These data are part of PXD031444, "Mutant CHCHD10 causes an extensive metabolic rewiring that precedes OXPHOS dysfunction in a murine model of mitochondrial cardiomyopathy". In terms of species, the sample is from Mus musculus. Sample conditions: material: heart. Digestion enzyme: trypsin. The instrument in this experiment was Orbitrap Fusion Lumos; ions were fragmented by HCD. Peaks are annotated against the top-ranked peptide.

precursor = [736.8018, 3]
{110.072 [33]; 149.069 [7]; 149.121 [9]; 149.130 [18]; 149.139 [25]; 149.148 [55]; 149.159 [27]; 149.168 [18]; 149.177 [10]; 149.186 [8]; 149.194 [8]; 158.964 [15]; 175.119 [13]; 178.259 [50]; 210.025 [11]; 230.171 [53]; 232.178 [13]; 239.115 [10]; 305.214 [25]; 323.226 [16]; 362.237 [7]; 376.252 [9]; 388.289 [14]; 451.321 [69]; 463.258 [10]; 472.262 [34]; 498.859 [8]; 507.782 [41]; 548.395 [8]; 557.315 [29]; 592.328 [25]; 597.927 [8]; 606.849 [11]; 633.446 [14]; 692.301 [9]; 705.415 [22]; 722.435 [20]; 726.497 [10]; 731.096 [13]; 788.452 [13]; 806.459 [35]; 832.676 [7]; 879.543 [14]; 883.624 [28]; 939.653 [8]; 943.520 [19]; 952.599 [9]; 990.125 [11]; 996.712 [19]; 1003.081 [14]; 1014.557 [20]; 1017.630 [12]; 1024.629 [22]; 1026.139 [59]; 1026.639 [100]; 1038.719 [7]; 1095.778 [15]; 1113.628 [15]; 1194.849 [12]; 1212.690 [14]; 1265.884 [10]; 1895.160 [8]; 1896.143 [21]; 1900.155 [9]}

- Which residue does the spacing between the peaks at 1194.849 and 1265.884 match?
  The interval measures 71.035 and matches alanine (A), residue mass 71.037.

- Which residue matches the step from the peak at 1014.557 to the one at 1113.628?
  The spacing comes out at 99.071. That corresponds to valine (V), residue mass 99.068.

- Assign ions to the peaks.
  451.321: y1 +K[+304.2071], 883.624: y2 +K[+304.2071], 996.712: y3 +I, 498.859: y3++, 1095.778: y4 +V, 548.395: y4++, 1194.849: y5 +V, 597.927: y5++, 1265.884: y6 +A, 633.446: y6++, 362.237: b1 +[+304.2071]-G, 592.328: b3 +TE, 705.415: b4 +I, 806.459: b5 +T, 943.520: b6 +H, 472.262: b6++, 1014.557: b7 +A, 507.782: b7++, 1113.628: b8 +V, 557.315: b8++, 1212.690: b9 +V, 606.849: b9++, 879.543: b11++ +IK[+304.2071], 788.452: b5-H2O, 463.258: b6-H2O++, 239.115: internal TH, 110.072: Imm-H, 305.214: cleaved tag

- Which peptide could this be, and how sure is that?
  * [+304.2071]-GTEITHAVVIK[+304.2071]K[+304.2071] (confidence 0.99)